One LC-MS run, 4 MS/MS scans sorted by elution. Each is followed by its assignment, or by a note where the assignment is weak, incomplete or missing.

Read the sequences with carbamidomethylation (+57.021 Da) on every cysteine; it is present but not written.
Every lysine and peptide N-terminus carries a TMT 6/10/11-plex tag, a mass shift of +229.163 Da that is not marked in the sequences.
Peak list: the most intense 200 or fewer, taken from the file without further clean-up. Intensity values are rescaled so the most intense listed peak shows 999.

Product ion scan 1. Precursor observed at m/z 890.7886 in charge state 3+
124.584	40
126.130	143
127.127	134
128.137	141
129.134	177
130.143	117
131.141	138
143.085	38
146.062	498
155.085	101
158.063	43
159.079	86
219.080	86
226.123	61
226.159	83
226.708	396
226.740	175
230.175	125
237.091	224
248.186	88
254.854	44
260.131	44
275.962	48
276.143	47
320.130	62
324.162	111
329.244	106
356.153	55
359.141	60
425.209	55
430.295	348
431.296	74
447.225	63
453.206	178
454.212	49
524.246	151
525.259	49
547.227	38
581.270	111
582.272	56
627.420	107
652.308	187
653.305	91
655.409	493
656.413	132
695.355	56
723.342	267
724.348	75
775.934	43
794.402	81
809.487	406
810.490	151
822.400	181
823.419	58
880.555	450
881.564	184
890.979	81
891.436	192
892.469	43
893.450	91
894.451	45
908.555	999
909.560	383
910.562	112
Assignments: nothing assigned
Candidate sequences: no confident match
Neutral mass: 2669.344 Da

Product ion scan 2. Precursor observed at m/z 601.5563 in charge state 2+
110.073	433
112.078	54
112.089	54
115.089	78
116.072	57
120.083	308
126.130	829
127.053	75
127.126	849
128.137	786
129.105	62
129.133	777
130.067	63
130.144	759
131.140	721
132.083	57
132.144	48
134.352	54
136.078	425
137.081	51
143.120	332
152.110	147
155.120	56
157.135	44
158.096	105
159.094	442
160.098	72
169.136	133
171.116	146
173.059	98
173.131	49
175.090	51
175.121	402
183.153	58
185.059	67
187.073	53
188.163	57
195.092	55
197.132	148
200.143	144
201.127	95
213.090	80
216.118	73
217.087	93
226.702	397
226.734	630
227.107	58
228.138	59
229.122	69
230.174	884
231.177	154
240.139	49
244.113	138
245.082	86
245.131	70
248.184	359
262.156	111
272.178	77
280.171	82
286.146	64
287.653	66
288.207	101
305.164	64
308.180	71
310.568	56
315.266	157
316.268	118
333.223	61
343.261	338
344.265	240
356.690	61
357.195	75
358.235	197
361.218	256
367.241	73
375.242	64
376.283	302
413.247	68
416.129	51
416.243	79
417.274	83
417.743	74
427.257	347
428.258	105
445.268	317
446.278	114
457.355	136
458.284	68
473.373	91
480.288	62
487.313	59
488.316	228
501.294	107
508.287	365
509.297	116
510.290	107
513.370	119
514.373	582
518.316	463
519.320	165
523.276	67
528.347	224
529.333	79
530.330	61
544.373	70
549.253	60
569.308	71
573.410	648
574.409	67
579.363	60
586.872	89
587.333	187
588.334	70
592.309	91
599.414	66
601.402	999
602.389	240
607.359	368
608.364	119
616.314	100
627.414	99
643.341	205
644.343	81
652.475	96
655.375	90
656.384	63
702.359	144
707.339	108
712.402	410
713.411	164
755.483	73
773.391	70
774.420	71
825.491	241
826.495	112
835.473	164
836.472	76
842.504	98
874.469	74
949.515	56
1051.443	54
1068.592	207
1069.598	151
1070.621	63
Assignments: nothing assigned
Candidate sequences: no confident match
Neutral mass: 1201.098 Da

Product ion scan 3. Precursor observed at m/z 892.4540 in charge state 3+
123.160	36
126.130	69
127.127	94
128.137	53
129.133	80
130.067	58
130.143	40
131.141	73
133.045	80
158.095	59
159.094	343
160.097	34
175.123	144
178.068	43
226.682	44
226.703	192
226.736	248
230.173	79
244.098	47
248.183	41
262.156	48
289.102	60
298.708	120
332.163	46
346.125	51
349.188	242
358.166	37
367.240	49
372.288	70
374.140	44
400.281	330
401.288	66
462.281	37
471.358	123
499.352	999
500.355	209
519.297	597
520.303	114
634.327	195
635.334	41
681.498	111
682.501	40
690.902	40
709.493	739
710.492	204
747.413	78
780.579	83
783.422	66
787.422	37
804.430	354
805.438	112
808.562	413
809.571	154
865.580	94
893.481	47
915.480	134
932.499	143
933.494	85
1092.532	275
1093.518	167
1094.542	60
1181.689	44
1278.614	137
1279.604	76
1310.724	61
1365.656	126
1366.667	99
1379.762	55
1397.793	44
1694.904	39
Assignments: nothing assigned
Candidate sequences: none found
Neutral mass: 2674.340 Da

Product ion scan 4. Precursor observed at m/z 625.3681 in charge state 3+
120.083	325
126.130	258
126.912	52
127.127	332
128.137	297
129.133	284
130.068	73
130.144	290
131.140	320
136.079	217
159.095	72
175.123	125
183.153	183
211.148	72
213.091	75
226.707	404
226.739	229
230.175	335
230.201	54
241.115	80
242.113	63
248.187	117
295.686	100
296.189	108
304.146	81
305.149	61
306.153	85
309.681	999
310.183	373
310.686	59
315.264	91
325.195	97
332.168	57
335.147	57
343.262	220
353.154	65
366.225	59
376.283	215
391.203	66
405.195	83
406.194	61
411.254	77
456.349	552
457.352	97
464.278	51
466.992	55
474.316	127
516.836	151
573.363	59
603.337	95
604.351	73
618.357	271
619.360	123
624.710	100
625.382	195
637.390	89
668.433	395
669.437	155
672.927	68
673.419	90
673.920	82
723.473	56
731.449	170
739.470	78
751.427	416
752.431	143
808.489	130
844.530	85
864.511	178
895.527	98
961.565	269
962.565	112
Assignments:
mz,ion
175.123,y(1) +R
474.316,y(4) +LVS
637.390,y(5) +Y
751.427,y(6) +N
864.511,y(7) +I
961.565,y(8) +P
343.262,b(1) +I
456.349,b(2) +L
668.433,b(4) +PD
739.470,b(5) +A
808.489,b(6)-18
895.527,b(7)-18
315.264,a(1)
325.195,internal PIN
391.203,internal INY
136.079,imm Y
230.175,tag ion
126.130,tag reporter
127.127,tag reporter
128.137,tag reporter
129.133,tag reporter
130.144,tag reporter
131.140,tag reporter
457.352,b(2) iso1
669.437,b(4) iso1
752.431,y(6) iso1
962.565,y(8) iso1
Candidate sequences:
  ILPDASSPINYLVSR	0.99
Calculated mass: 1873.0512 Da
Bond coverage: 10 of 14
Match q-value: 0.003
Neutral mass: 1873.082 Da

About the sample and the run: The material is from Arabidopsis thaliana. The sample: material: whole seedlings. Proteolysis: trypsin. Spectra were acquired by HCD fragmentation; the instrument was Q Exactive.